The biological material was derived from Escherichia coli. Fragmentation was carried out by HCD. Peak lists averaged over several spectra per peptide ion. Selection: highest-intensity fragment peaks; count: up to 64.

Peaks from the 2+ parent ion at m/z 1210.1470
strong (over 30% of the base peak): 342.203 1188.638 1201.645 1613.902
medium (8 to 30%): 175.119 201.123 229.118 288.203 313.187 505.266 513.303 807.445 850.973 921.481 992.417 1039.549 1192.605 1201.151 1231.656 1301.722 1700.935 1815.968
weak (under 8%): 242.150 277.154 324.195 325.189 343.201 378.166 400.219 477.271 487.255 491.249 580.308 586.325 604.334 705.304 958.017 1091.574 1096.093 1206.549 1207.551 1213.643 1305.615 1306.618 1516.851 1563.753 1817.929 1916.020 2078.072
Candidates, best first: {"EVIYVDSPSKLPAVNNIYELR": "99%"}
PTMs: none | Calculated mass: 2418.2795 Da | Protein match: Elongation factor 4 (lepA, P60785) | Protein positions: 380-400 | Taxon: Escherichia coli
Matched peaks:
| m/z | ion |
|---|---|
| 175.119 | y1 |
| 201.123 | a2 |
| 229.118 | b2 |
| 277.154 | internal-IY |
| 288.203 | y2 |
| 313.187 | internal-PSK |
| 324.195 | b3-H2O |
| 342.203 | b3 |
| 343.201 | b3 M+1 |
| 378.166 | internal-YVD |
| 400.219 | y3-NH3 |
| 477.271 | a4 |
| 487.255 | b4-H2O |
| 491.249 | internal-IYVD |
| 505.266 | b4 |
| 580.308 | y4 |
| 586.325 | b5-H2O |
| 604.334 | b5 |
| 850.973 | y15^2 |
| 921.481 | y7 |
| 958.017 | y17^2 |
| 1039.549 | y18^2 |
| 1096.093 | y19^2 |
| 1188.638 | y10 |
| 1201.151 | p-H2O^2 |
| 1201.645 | p-NH3^2 |
| 1213.643 | b11-H2O |
| 1231.656 | b11 |
| 1301.722 | y11 |
| 1516.851 | y13 |
| 1613.902 | y14 |
| 1700.935 | y15 |
| 1815.968 | y16 |